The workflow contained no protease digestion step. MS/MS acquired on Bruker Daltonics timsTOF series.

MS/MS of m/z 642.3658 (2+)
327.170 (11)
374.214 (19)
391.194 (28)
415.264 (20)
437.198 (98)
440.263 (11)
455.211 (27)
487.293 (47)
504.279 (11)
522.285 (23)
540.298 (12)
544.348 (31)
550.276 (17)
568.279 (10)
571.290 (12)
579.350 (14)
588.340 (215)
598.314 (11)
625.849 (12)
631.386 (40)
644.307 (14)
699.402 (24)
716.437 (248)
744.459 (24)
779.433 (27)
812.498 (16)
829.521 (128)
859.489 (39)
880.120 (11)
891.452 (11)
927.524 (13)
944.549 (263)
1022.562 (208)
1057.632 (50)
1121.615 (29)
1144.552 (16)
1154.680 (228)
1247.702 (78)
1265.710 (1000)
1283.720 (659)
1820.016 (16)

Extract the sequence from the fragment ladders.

Precursor record: m/z 642.3658 | charge 2+ | neutral mass 1282.717 Da.

y series, C-terminal residue first, counted from water plus a proton (19.018):
y 374.214: +355.196 = a stretch that the mass alone does not identify
y 487.293: +113.079 = L/I
y 588.340: +101.047 = T
y 716.437: +128.097 = K
y 829.521: +113.084 = L/I
y 944.549: +115.028 = D
y 1057.632: +113.083 = L/I
y 1154.680: +97.048 = P
MH+ minus the last y ion: 129.04 = E

What the steps support is EPLDLKTL<355.196>; they leave the rest open. Leu and Ile weigh the same, so both are written L.

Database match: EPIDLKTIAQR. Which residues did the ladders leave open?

AQR weighs 355.197, for the gap of 355.196.
Its calculated mass is 1282.725 Da, and the precursor gives 1282.717.

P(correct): 99%
Fragment ions:
1283.72 prec
944.55 y8
716.44 y6
1154.68 y10
588.34 y5
829.52 y7
437.20 b4-H2O
1057.63 y9
487.29 y4
779.43 b7-H2O
455.21 b4
699.40 y6-NH3
415.26 y7²⁺
374.21 y3
550.28 b5-H2O
812.50 y7-NH3
927.52 y8-NH3